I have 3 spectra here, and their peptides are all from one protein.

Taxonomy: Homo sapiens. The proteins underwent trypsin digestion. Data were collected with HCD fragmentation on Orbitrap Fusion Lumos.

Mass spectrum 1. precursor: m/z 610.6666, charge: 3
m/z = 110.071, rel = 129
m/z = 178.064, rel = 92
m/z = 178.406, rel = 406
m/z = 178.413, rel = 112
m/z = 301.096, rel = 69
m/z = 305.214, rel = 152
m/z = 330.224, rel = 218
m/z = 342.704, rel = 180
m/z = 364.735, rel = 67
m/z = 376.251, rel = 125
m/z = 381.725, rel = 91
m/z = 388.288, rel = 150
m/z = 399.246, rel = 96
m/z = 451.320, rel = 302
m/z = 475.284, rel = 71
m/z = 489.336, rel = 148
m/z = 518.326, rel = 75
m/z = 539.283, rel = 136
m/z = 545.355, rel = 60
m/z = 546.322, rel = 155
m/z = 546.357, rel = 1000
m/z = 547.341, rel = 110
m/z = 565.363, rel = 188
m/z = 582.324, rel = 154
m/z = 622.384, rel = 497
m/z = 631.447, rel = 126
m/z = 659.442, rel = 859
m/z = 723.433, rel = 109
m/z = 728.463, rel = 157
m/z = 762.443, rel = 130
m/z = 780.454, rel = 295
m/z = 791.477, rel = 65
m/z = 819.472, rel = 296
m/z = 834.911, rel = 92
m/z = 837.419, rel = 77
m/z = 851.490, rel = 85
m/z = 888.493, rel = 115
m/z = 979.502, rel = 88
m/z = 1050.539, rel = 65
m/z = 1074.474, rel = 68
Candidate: (tmtpro)-ALGIC(cam)C(cam)AGTGNK(tmtpro)
Certainty: near certain, 99%
Peaks accounted for:
546.36	b3
659.44	b4
622.38	y3
451.32	y1
819.47	b5
780.45	y5
565.36	y2
305.21	cleaved tag
489.34	b2
762.44	y5-H2O
631.45	a4
376.25	b1
723.43	y4
381.73	y5-H2O^2
979.50	b6
851.49	y6
791.48	a5
1050.54	b7

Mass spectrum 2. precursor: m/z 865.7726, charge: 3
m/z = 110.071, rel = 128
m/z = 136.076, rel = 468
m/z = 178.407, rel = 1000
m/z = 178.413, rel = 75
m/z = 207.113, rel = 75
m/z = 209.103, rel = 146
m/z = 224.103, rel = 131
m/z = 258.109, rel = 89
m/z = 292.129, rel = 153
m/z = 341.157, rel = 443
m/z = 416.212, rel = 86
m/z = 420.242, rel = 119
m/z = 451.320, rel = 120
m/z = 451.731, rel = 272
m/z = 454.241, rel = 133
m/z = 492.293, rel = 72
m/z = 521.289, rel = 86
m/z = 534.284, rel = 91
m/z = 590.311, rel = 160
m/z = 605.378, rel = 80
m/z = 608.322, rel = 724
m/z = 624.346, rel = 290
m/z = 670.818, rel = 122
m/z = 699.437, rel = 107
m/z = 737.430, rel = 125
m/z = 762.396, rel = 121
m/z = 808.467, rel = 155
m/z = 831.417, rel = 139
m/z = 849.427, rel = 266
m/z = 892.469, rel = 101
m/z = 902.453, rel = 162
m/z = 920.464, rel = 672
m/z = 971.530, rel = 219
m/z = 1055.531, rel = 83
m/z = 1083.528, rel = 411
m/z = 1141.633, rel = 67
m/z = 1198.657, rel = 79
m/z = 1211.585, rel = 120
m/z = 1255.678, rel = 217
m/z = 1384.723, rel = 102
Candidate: (tmtpro)-DTSPGSAYQEGGGLYALGLIHAN
Certainty: near certain, 99%
Peaks accounted for:
608.32	b3
920.46	b7
136.08	Imm-Y
341.16	y3
1083.53	b8
624.35	y6
849.43	b6
971.53	y9
1255.68	y13
902.45	b7-H2O
590.31	b3-H2O
808.47	y8
292.13	int. YQ
209.10	int. HA
831.42	b6-H2O
454.24	y4
110.07	Imm-H
737.43	y7
762.40	b5
1211.59	b9
420.24	b1
1384.72	y14
892.47	a7
258.11	int. QE
521.29	b2
1055.53	a8
1198.66	y12
1141.63	y11

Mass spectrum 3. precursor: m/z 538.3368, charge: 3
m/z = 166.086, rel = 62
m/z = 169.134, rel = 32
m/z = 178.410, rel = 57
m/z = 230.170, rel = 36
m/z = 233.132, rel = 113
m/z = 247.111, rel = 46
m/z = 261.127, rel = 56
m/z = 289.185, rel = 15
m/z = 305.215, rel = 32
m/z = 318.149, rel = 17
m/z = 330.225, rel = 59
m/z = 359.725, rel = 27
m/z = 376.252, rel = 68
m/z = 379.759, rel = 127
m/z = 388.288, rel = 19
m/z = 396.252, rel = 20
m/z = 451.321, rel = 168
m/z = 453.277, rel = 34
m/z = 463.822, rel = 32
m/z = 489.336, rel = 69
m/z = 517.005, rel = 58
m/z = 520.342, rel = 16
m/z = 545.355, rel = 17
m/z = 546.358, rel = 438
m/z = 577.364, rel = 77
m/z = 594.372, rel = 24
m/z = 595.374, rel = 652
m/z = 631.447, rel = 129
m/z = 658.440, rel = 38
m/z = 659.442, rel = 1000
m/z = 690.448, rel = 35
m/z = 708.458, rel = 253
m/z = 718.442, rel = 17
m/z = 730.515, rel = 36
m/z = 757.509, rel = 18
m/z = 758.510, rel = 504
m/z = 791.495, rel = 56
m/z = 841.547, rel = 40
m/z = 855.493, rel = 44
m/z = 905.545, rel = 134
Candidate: (tmtpro)-ALGLVM(ox)LGSK(tmtpro)
Certainty: near certain, 99%
Peaks accounted for:
659.44	b4
595.37	y3
758.51	b5
546.36	b3
708.46	y4
451.32	y1
905.55	b6
631.45	a4
233.13	int. M(ox)L-CO
577.36	y3-H2O
489.34	b2
376.25	b1
517.01	parent-CH4SO^3
261.13	int. M(ox)L
791.50	y5-CH4SO
247.11	int. VM(ox)
855.49	y5
841.55	b6-CH4SO
730.52	a5
690.45	y4-H2O
305.22	cleaved tag
318.15	int. M(ox)LG
520.34	y2-H2O
289.19	y3-H2O^2

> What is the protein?
26S proteasome non-ATPase regulatory subunit 1 (PSMD1, Q99460).

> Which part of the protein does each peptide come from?
DTSPGSAYQEGGGLYALGLIHAN (430-452), ALGLVMLGSK (515-524), ALGICCAGTGNK (655-666).

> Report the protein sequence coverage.
The coverage comes to 45 of 953 residues, or 5%.